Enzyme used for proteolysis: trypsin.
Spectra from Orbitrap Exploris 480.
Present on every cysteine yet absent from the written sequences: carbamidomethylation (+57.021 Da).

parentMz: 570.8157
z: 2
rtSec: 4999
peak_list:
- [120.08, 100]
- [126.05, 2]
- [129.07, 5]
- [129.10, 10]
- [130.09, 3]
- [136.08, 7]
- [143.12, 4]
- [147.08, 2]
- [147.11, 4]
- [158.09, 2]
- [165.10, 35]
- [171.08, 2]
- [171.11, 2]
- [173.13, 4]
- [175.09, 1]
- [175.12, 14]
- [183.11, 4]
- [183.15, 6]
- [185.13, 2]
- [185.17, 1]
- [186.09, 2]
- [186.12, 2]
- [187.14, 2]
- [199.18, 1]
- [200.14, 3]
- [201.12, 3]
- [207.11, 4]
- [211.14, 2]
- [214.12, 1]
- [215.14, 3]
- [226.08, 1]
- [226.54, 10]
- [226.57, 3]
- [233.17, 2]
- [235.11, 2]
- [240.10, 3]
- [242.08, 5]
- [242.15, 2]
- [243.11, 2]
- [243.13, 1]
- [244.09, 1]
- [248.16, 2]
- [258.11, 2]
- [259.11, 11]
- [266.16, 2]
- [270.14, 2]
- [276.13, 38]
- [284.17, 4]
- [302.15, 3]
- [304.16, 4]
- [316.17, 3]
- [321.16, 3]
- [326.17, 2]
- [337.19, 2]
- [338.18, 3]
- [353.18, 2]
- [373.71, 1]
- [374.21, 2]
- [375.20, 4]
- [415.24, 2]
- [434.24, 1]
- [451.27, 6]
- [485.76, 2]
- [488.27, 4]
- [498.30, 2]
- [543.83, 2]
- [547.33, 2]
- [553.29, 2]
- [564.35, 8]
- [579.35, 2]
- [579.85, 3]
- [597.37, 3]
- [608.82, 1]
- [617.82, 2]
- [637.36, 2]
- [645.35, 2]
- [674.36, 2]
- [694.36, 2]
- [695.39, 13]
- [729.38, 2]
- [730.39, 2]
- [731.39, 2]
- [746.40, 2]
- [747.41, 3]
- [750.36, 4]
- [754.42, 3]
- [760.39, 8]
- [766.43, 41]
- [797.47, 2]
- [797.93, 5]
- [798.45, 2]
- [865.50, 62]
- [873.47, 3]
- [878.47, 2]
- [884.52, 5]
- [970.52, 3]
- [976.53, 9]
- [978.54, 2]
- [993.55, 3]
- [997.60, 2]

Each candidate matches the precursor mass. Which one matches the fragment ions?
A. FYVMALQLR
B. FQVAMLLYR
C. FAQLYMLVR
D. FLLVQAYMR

(B)

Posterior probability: 0.99
Assigned peaks: 175.12 [y1]; 338.18 [y2]; 451.27 [y3]; 564.35 [y4]; 695.39 [y5]; 766.43 [y6]; 865.50 [y7]; 993.55 [y8]; 276.13 [b2]; 375.20 [b3]; 158.09 [y1-NH3]; 321.16 [y2-NH3]; 434.24 [y3-NH3]; 547.33 [y4-NH3]; 976.53 [y8-NH3]; 259.11 [b2-NH3]; 143.12 [internal-VA-CO]; 171.11 [internal-VA]; 302.15 [internal-VAM]; 316.17 [internal-AML]; 415.24 [internal-VAML]; 120.08 [imm F]; 136.08 [imm Y]
Probable co-eluting peptide: EQIQNVLSSLVTIHK (3+, m/z 570.32): 147.11 [y1]; 258.11 [b2]; 284.17 [y2]; 498.30 [y4]; 597.37 [y5]; 884.52 [y8]; 997.60 [y9]